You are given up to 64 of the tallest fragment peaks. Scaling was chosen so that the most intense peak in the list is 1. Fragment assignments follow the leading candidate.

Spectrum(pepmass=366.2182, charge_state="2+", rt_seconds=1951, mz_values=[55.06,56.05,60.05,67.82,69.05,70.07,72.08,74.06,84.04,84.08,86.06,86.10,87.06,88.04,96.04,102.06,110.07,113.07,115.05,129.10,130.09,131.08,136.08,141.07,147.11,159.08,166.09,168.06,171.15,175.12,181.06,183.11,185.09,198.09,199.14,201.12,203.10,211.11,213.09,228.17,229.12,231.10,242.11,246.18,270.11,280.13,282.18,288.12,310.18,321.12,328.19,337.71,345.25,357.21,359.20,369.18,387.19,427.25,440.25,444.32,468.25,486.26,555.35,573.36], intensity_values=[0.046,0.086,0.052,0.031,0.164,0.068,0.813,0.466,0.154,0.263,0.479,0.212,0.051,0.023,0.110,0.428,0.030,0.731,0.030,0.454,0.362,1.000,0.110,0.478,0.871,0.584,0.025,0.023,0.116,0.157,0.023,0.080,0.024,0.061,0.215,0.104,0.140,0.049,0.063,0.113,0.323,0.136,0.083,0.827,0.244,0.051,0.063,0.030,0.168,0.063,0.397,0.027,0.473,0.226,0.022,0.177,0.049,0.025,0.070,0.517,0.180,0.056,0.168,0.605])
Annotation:
- y1 +K, 147.11
- y2 +V, 246.18
- y3 +V, 345.25
- y4 +V, 444.32
- y5 +E, 573.36
- y6++ +T, 337.71
- b2 +GT, 159.08
- b3 +E, 288.12
- b4 +V, 387.19
- y1-H2O, 129.10
- y1-NH3, 130.09
- y2-H2O, 228.17
- y5-H2O, 555.35
- b2-H2O, 141.07
- b3-H2O, 270.11
- b4-H2O, 369.18
- b5-H2O, 468.25
- a2, 131.08
- p-H2O++, 357.21
- internal VV-CO, 171.15
- internal VV, 199.14
- internal EV-CO, 201.12
- internal TE-CO, 203.10
- internal EV-H2O, 211.11
- internal TE-H2O, 213.09
- internal EV, 229.12
- internal TE, 231.10
- internal EVV-H2O, 310.18
- internal EVV, 328.19
- internal EVVV, 427.25
- V immonium, 72.08
- T immonium, 74.06
- E-H2O immonium, 84.04
- K-NH3 immonium, 84.08
- E immonium, 102.06
Likeliest peptide: GTEVVVK (99%)
Formula: C32H58N8O11 | Monoisotopic mass: 730.4225 Da | Matched intensity: 79% | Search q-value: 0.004 | Protein match: Patatin-like phospholipase domain-containing protein 7 (PNPLA7, Q6ZV29) | Location: 199-205 | Organism: Homo sapiens | Observed mass: 730.422 Da | Order not shown by the fragments: none

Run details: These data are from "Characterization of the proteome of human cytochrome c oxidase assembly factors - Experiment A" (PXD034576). The biological source of the sample is Homo sapiens. The proteins underwent trypsin digestion. Note that the instrument was LTQ Orbitrap.